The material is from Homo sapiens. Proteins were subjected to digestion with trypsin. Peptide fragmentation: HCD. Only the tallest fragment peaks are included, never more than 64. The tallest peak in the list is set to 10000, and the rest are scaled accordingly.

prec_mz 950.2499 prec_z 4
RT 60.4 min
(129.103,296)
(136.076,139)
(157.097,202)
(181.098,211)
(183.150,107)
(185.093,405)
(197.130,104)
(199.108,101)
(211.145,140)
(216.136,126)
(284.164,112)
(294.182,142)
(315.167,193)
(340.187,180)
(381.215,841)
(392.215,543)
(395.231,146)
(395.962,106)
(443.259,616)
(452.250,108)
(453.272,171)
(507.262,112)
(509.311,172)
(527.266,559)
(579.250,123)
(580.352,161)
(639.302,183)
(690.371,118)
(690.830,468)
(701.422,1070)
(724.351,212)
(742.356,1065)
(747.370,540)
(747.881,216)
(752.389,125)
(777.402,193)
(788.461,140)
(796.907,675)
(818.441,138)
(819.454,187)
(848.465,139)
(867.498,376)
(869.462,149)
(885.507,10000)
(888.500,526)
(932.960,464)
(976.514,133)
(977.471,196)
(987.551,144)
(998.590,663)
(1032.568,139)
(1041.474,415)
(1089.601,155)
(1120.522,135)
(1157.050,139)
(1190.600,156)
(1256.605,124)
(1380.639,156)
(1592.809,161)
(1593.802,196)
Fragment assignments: 129.103 = y1-H2O+ | 136.076 = immonium Y | 157.097 = a2+ | 181.098 = internal PT-H2O | 183.150 = internal PL-CO | 185.093 = b2+ | 197.130 = internal PV | 199.108 = internal PT | 211.145 = internal PL | 216.136 = internal SK | 284.164 = b3+ | 340.187 = internal PLE | 392.215 = y4+ | 395.231 = internal LPSP | 443.259 = y9++ | 453.272 = internal PLEL | 527.266 = b5+ | 639.302 = internal PSDPLE | 701.422 = y7+ | 724.351 = b7-H2O+ | 742.356 = b7+ | 788.461 = y8+ | 867.498 = y9-H2O+ | 885.507 = y9+ | 987.551 = y20++ | 998.590 = y10+ | 1041.474 = b10+ | 1120.522 = b11-H2O+ | 1256.605 = b24-NH3++ | 1380.639 = b13+ | 1592.809 = b15+ | 1593.802 = b15+ iso1
Match: SPVGWSQPSDPLELVMTGAYSKPTLSALPSPLVTSGK
Confidence: high, 90%
Elemental formula: C171H273N41O54S | Precursor error: +2.8 ppm | Cleavages seen: 13 of 36 | Organism: Homo sapiens | Measured neutral mass: 3796.970 Da | Residues whose order the peaks leave open: S1-P2, G4-W5, S6-Q7, P8-D10, P11-E13, L14-V15, M16-T17, G18-A27, P31-V33, T34-K37